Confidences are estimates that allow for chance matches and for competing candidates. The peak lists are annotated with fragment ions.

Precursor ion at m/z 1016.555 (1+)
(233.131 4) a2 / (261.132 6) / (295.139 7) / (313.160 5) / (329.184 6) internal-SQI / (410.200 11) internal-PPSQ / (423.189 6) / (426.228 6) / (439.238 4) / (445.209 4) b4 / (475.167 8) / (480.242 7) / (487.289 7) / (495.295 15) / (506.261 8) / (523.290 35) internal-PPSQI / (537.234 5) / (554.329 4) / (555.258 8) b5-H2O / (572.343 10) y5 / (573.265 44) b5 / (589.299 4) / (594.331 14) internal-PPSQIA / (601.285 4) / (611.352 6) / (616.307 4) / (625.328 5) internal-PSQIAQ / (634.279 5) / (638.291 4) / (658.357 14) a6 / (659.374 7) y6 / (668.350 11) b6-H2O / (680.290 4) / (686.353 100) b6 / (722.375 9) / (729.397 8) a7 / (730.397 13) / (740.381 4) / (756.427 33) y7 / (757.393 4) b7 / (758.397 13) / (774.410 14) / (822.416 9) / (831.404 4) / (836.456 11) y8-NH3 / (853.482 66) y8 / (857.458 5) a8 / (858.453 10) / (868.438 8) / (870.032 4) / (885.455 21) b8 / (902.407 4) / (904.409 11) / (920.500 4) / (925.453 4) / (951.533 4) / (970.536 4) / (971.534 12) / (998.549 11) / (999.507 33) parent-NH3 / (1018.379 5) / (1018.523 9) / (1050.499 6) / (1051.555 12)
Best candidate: YPPSQIAQL (high, 99%)
Chemical formula: C47H73N11O14 | Calculated monoisotopic mass: 1015.5338 Da | Backbone bonds with an ion: 8 of 8 | Protein: Polyadenylate-binding protein 1 (PABPC1, P11940) | Taxon: Homo sapiens | Precursor neutral mass: 1015.548 Da | Stretches of unproven order: none

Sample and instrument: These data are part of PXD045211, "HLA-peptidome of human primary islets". Sampled organism(s): Homo sapiens. Experimental condition: material: pancreatic islets; clinical group: non-diabetic donor; treatment: none (untreated); extract: HLA class I-bound peptides (W6/32 immunoprecipitation). Digestion: none; peptides measured without protease treatment. For these measurements the instrument was timsTOF SCP.